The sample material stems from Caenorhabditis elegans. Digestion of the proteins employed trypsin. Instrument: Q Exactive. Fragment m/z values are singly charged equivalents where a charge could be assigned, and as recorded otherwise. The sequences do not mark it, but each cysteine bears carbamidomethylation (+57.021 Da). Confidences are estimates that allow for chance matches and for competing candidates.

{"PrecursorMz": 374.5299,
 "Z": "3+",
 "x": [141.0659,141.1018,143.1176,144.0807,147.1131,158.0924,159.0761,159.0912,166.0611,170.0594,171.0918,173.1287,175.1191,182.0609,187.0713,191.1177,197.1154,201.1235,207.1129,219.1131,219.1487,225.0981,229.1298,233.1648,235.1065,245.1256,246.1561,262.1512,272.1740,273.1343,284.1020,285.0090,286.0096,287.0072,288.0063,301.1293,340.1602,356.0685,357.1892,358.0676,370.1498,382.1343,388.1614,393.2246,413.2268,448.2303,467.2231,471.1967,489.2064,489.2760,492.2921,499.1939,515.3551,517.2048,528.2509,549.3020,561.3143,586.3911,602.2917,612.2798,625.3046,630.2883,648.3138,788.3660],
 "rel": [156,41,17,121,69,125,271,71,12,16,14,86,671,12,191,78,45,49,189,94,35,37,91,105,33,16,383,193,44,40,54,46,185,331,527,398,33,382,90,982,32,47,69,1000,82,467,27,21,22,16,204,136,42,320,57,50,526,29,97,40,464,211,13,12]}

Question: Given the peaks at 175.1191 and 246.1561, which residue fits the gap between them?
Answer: Peak-to-peak difference 71.0370; matches alanine (A), residue mass 71.0371.

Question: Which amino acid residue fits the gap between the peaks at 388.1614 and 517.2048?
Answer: The residue mass of glutamate (E) is 129.0426, which matches the gap of 129.0434.

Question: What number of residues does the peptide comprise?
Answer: The peptide has 9 residues.

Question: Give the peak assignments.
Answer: 393.2246 [y3], 175.1191 [y1], 301.1293 [b2], 246.1561 [y2], 517.2048 [b4], 630.2883 [b5], 492.2921 [y4], 499.1939 [b4-H2O], 158.0924 [y1-NH3], 602.2917 [a5], 229.1298 [y2-NH3], 388.1614 [b3], 197.1154 [y3(2+)], 273.1343 [a2], 612.2798 [b5-H2O], 370.1498 [b3-H2O], 467.2231 [HSEI internal], 489.2064 [a4]

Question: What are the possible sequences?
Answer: YHSEIVFAR
Certainty: high

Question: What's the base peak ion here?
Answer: Ion: y3. m/z: 393.2246. Corresponds to the last 3 residues (FAR), charge 1+.

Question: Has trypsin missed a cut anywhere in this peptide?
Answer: It has none.